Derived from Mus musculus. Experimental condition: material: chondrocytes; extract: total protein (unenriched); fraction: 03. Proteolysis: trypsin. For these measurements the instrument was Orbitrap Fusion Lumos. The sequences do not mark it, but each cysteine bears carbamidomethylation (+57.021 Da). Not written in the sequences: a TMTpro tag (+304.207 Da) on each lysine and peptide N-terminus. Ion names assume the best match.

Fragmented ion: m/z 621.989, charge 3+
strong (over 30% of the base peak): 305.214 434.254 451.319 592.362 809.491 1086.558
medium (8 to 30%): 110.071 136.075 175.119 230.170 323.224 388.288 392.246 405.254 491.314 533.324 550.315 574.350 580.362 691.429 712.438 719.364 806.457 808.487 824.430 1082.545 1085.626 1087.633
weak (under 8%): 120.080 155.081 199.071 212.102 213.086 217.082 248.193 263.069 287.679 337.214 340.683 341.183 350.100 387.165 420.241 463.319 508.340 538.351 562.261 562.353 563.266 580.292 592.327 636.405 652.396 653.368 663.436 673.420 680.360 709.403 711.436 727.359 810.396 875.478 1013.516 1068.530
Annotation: 305.214 intact tag; 350.100 internal DSM(+15.99); 392.246 b1; 451.319 y1; 463.319 a2; 491.314 b2; 562.353 y2-H2O; 574.350 b3-H2O; 580.362 y2; 592.362 b3; 663.436 a4; 673.420 b4-H2O; 691.429 b4; 709.403 y3; 806.457 b5; 824.430 y4; 875.478 b6-H2O
Possible peptides:
#1 SVTVDSM(+15.99)DEEK - 99%
Modified residues: oxidation on M7; Calculated mass: 1862.9429 Da; Matched intensity: 35%; Bond coverage: 9 of 10; Species: Mus musculus; Neutral mass: 1862.945 Da; Order not fixed by the main ion series: S6-M7